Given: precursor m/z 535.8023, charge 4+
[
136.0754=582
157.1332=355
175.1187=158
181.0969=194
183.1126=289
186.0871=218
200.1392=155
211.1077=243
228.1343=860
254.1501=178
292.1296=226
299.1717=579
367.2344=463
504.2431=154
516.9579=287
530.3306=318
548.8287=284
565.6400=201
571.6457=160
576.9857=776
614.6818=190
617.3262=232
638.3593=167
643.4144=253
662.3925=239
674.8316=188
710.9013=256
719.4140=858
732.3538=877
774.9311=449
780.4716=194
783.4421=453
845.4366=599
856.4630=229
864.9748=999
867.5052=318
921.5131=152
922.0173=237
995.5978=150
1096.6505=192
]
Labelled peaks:
  136.0754 Imm-Y
  175.1187 y1
  186.0871 internal NA
  200.1392 a2
  211.1077 b2-NH3
  228.1343 b2
  292.1296 internal YQ
  299.1717 b3
  530.3306 y4
  548.8287 y9++
  576.9857 y14+++
  614.6818 y15+++
  638.3593 y16+++
  643.4144 y5
  662.3925 y11++
  710.9013 y12-NH3++
  719.4140 y12++
  774.9311 y13-NH3++
  780.4716 y6
  783.4421 y13++
  856.4630 y14-NH3++
  864.9748 y14++
  867.5052 y7
  921.5131 y15++
  922.0173 y15++ iso1
  995.5978 y8
  1096.6505 y9
Possible peptides:
- LNAIYQNNLTKSHIEIIR (firm)
Modified residues: none
Elemental formula: C95H158N28O28
Share of listed intensity explained: 70%
Bond coverage: 13 of 17
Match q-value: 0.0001
Protein match: Glutathione reductase, mitochondrial (GSR, P00390)
Residues: 154-171
Taxon: Homo sapiens
Measured neutral mass: 2139.180 Da
Probable second peptide in the scan: GGIIDLEAER (2+), giving y4 504.2431, y5 617.3262, y6 732.3538, y7 845.4366

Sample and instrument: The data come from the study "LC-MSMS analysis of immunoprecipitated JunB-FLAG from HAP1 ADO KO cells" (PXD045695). Sample origin: Homo sapiens. The sample: strain: HAP1; material: cells; genotype: ADO knockout, transfected with JUNB-FLAG plasmid; health: chronic myelogenous leukemia derived cell line; treatment: non-targeting control siRNA; dose: 25 nM siRNA; medium: IMDM; extract: JUNB-FLAG immunoprecipitation (Flag-Trap), Arg-C digest. Instrument and fragmentation method: Orbitrap Eclipse, HCD.